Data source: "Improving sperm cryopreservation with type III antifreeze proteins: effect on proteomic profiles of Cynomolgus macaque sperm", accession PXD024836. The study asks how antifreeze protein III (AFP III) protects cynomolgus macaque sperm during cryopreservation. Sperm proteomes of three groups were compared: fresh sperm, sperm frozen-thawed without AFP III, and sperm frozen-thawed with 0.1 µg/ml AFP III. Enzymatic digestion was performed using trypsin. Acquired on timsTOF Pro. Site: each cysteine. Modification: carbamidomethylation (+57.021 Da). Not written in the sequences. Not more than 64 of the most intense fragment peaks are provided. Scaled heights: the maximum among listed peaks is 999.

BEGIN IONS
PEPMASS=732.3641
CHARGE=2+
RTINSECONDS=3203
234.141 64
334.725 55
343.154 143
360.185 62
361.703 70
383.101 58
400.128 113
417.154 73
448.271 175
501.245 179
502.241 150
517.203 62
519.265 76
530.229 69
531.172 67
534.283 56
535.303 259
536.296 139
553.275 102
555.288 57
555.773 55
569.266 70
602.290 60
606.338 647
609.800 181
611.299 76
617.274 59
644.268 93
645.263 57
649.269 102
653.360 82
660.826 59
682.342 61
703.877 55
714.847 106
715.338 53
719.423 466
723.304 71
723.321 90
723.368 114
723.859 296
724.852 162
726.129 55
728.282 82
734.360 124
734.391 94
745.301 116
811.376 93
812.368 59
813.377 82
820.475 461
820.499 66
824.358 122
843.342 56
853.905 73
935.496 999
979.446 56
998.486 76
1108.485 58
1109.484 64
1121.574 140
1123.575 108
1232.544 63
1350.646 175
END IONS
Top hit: LDNWDTLASTLSK
Confidence: 0.99
Calculated monoisotopic mass: 1462.7304 Da
Error: -11.4 ppm
Backbone bonds with an ion: 9 of 12
Measured neutral mass: 1462.714 Da
Termini: one end was not made by the enzyme
Order not shown by the fragments: D2-N3, T10-L11, S12-K13
Fragment assignments:
* 234.141 = y2
* 343.154 = b3
* 448.271 = y4
* 517.203 = int(NWDT)
* 535.303 = y5
* 606.338 = y6
* 609.800 = y11-NH3++
* 644.268 = b5
* 719.423 = y7
* 723.368 = precursor-H2O++
* 723.859 = precursor-NH3++
* 728.282 = b6-NH3
* 745.301 = b6
* 820.475 = y8
* 935.496 = y9
* 1121.574 = y10
* 1350.646 = y12